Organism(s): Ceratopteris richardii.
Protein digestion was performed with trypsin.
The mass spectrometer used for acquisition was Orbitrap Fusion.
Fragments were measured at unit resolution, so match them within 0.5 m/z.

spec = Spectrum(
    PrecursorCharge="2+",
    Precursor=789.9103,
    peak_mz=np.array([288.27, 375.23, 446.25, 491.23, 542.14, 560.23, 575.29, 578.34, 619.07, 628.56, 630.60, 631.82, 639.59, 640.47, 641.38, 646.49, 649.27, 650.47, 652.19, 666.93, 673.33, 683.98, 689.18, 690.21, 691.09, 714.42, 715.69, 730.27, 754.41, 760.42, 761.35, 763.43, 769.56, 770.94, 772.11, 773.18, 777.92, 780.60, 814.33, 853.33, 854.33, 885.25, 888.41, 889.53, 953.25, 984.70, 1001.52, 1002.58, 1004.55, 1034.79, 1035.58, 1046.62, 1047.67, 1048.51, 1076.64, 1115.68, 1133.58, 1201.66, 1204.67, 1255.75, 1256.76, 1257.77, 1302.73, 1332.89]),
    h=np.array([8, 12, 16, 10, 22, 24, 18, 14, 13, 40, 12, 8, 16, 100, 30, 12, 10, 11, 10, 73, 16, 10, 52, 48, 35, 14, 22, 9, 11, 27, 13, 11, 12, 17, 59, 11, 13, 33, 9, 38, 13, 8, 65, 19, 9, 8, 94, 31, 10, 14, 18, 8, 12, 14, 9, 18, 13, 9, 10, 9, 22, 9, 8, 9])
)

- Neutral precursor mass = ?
  In daltons, 1577.806, from (m/z − 1.00728) × 2.

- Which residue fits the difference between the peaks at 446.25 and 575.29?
  The gap comes to 129.04. The residue that fits is glutamate (E), residue mass 129.04.

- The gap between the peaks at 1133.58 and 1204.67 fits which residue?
  Between the peaks lies a gap of 71.09, matching alanine (A), for which the residue mass is 71.04.

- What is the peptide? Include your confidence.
  EFTSIIQNAEASLR - confident, 99%

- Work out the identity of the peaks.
  288.27 = y2, 375.23 = y3, 446.25 = y4, 560.23 = b5-H2O, 575.29 = y5, 578.34 = b5, 673.33 = b6-H2O, 760.42 = y7, 761.35 = y7 isotope, 780.60 = parent-H2O++, 888.41 = y8, 889.53 = y8 isotope, 984.70 = y9-NH3, 1001.52 = y9, 1002.58 = y9 isotope, 1004.55 = b9, 1133.58 = b10, 1201.66 = y11, 1204.67 = b11, 1302.73 = y12

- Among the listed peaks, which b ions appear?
  b5, b9, b10 and b11.